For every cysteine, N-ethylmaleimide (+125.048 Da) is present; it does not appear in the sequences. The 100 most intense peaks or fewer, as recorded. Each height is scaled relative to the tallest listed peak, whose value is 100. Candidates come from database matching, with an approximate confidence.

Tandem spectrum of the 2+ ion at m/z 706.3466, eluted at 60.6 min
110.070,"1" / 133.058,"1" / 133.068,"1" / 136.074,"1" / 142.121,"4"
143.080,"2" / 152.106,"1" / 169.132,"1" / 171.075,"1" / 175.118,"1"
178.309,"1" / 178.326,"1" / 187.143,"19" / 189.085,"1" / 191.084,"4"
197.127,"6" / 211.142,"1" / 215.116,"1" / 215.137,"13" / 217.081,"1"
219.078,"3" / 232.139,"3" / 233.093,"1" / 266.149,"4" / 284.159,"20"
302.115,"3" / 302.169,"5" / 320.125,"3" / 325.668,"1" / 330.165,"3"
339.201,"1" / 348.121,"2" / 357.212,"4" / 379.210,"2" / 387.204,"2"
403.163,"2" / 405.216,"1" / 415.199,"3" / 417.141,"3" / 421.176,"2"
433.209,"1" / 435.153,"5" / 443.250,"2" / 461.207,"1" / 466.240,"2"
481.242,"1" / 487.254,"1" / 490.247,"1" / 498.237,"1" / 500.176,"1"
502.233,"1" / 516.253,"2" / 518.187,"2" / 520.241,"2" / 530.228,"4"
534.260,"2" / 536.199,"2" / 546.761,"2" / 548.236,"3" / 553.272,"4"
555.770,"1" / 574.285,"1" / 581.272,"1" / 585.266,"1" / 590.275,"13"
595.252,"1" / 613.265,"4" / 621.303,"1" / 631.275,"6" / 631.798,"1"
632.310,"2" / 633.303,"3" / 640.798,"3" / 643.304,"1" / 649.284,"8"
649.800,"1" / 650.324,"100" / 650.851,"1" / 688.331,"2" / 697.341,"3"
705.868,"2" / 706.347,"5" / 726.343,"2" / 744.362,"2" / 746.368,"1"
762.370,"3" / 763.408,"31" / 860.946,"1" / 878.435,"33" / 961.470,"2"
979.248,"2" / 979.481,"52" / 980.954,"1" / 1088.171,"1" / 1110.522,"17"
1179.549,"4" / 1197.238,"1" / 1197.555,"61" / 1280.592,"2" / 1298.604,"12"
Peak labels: y1+ +R at 175.118 | y2+ +G at 232.139 | y3+ +F at 379.210 | y4+ +S at 466.240 | y5+ +S at 553.272 | y6+ +P at 650.324 | y6++ at 325.668 | y7+ +L at 763.408 | y8+ +D at 878.435 | y9+ +T at 979.481 | y9++ at 490.247 | y10+ +M at 1110.522 | y10++ at 555.770 | y11+ +S at 1197.555 | y12+ +T at 1298.604 | y12++ at 649.800 | b2+ +IT at 215.137 | b3+ +S at 302.169 | b4+ +M at 433.209 | b5+ +T at 534.260 | b6+ +D at 649.284 | b7+ +L at 762.370 | y2-NH3+ at 215.116 | y6-H2O+ at 632.310 | y6-NH3+ at 633.303 | y9-H2O+ at 961.470 | y9-H2O++ at 481.242 | y10-H2O++ at 546.761 | y11-H2O+ at 1179.549 | y11-H2O++ at 590.275 | y12-H2O+ at 1280.592 | y12-H2O++ at 640.798 | b2-H2O+ at 197.127 | b3-H2O+ at 284.159 | b4-H2O+ at 415.199 | b5-H2O+ at 516.253 | b6-H2O+ at 631.275 | b7-H2O+ at 744.362 | a2+ at 187.143 | a4+ at 405.216 | prec-H2O++ at 697.341 | prec++ at 706.347 | TS-H2O internal at 171.075 | TS internal at 189.085 | SM-CO internal at 191.084 | LP internal at 211.142 | TD internal at 217.081 | SM internal at 219.078 | MT internal at 233.093 | TSM-H2O internal at 302.115 | TSM internal at 320.125 | TDL internal at 330.165 | MTD internal at 348.121 | TSMT internal at 421.176 | SMTD internal at 435.153 | MTDL internal at 461.207
Call: ITSMTDLPSSFGR
Certainty: confident
Other candidates: none
Modifications: none | Elemental formula: C60H98N16O21S | Precursor mass error: -1.9 ppm | Intensity explained: 86% | Bond coverage: 12 of 12 | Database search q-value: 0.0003 | Observed mass: 1410.679 Da

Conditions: The study's record names Yarrowia lipolytica and Rhodotorula toruloides. Sample details: strain: IFO0880; material: cells; method: label-free data-dependent acquisition, Orbitrap Fusion Lumos. Digestion protease: trypsin. Fragmentation method: HCD.